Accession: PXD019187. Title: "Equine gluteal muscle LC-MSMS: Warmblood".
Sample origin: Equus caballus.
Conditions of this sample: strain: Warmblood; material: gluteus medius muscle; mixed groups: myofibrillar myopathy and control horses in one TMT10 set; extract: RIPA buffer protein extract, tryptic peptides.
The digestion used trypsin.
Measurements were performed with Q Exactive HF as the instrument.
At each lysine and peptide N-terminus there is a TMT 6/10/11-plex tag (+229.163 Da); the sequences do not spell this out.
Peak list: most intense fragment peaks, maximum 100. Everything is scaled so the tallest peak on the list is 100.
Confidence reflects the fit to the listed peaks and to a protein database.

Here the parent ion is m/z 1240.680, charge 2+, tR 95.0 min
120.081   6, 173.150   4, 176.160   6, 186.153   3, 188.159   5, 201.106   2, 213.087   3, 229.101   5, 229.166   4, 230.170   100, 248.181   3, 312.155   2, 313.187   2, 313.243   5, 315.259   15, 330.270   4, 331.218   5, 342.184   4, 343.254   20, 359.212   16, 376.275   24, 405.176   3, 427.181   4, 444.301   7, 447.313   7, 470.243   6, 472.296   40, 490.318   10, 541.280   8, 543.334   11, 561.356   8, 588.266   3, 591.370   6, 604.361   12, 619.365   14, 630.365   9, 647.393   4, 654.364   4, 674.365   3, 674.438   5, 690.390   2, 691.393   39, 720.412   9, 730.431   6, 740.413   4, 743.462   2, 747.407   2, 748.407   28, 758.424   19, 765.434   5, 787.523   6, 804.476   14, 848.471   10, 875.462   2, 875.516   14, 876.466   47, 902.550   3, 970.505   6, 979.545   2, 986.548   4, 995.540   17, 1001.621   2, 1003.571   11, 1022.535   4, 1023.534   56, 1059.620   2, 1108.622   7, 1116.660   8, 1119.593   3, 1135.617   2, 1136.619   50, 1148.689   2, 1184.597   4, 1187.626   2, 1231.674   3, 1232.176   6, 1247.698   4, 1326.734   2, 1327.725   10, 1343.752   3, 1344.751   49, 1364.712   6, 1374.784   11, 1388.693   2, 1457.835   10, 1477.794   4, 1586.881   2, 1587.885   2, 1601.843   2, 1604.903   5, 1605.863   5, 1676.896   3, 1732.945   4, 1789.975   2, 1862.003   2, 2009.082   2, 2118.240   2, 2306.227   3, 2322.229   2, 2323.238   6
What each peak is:
ion	m/z
y1+ +K	376.275
y2+ +N	490.318
y3+ +N	604.361
y4+ +S	691.393
y5+ +I	804.476
y6+ +A	875.516
y7+ +Q	1003.571
y8+ +L	1116.660
y9+ +M	1247.698
y10+ +P	1344.751
y11+ +L	1457.835
y12+ +F	1604.903
y14+ +EQ	1862.003
y15+ +F	2009.082
b1+ +I	343.254
b2+ +E	472.296
b3+ +F	619.365
b4+ +E	748.407
b5+ +Q	876.466
b6+ +F	1023.534
b7+ +L	1136.619
b9+ +PM	1364.712
b10+ +L	1477.794
b11+ +Q	1605.863
b12+ +A	1676.896
b13+ +I	1789.975
y4-NH3+	674.365
y7-NH3+	986.548
y10-H2O+	1326.734
y10-NH3+	1327.725
y11-H2O++	720.412
y12-H2O+	1586.881
b7-NH3+	1119.593
a1+	315.259
a2+	444.301
a3+	591.370
a5+	848.471
a6+	995.540
a7+	1108.622
precursor-H2O++	1231.674
precursor-NH3++	1232.176
internal PM-CO	201.106
internal PM	229.101
internal LQA	313.187
internal LPM	342.184
internal FEQ	405.176
internal PMLQ	470.243
internal PMLQA	541.280
internal PMLQAI	654.364
imm(F)	120.081
intact tag	230.170
y12-H2O+ iso1	1587.885
Putative peptide: IEFEQFLPMLQAISNNK (99%)
PTMs: only the fixed ones
Explained intensity: 77%
From protein: Myosin light chain 1/3, skeletal muscle isoform (MYL1, F7AX54)
Location: 108-124
Measured neutral mass: 2479.345 Da
Residues whose order the peaks leave open: none
Probably mixed in: ELASQPDVDGFLVGGASLKPEFVDIINAK (3+, m/z 1239.69): y2+ 447.313, b3+ 543.334, y3+ 561.356, b4+ 630.365, y4+ 674.438, b5+ 758.424, y5+ 787.523, y6+ 902.550, b7+ 970.505, y7+ 1001.621, y8+ 1148.689, b9+ 1184.597, y10+ 1374.784, b11+ 1388.693